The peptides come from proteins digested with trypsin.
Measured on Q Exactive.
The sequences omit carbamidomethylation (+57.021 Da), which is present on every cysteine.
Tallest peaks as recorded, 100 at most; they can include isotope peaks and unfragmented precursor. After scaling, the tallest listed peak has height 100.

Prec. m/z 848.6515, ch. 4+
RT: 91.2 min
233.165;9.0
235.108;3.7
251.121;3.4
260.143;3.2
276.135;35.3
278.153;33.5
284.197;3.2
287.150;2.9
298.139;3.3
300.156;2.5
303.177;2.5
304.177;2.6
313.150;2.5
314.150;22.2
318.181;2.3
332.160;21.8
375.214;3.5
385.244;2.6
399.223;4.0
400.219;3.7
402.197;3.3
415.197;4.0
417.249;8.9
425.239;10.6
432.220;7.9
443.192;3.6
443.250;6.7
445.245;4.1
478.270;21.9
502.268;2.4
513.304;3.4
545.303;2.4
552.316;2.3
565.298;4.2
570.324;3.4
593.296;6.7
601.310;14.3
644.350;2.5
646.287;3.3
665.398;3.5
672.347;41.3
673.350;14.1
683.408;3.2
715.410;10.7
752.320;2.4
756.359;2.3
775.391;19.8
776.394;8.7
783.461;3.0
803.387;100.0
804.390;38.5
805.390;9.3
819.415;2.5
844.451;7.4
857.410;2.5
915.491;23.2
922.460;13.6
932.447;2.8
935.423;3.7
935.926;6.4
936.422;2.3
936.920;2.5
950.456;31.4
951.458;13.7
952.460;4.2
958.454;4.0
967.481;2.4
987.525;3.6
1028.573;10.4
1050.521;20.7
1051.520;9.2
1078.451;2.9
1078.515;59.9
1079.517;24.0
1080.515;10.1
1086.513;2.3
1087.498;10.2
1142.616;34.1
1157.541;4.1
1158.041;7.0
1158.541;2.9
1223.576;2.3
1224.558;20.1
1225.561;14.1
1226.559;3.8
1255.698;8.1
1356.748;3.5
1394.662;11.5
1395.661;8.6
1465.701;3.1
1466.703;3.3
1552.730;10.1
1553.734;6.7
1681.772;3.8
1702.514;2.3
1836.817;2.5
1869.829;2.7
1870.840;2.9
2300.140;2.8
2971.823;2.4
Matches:
1. FRAPEAMFQPSFLGMESAGIHETTYN(+0.98)SIMK: 99%
PTMs: deamidation on N26
Elemental formula: C151H227N37O46S3
Theoretical neutral mass: 3390.5723 Da
Intensity explained: 77%
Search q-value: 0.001
Measured neutral mass: 3390.577 Da
Stretches of unproven order: F1-R2, P4-E5, P10-L13, G14-M15, G19-I20, S27-I28, M29-K30
Interpreted peaks: y2 278.153, y4 478.270, y5 593.296, y6 756.359, y7 857.410, y8 958.454, y9 1087.498, y10 1224.558, y12 1394.662, y13 1465.701, y14 1552.730, y15 1681.772, y17 1869.829, y17^2 935.423, y21^2 1157.541, b2 304.177, b3 375.214, b5 601.310, b6 672.347, b7 803.387, b7^2 402.197, b8 950.456, b9 1078.515, y2-H2O 260.143, b2-NH3 287.150, b8-H2O 932.447, a6 644.350, a7 775.391, a8 922.460, a9 1050.521, int SF 235.108, int FQ 276.135, int APE 298.139, int QPS 313.150, int PSF-H2O 314.150, int FLG 318.181, int PSF 332.160, int PSFL 445.245, int PSFLG 502.268, b6 13C 673.350, a7 13C 776.394, b7 13C 804.390, b7 13C2 805.390, y17^2 13C 935.926, y17^2 13C2 936.422, y17^2 13C3 936.920, b8 13C 951.458, b8 13C2 952.460, a9 13C 1051.520, b9 13C 1079.517, b9 13C2 1080.515, y21^2 13C 1158.041, y21^2 13C2 1158.541, y10 13C 1225.561, y10 13C2 1226.559, y12 13C 1395.661, y13 13C 1466.703, y14 13C 1553.734, y17 13C 1870.840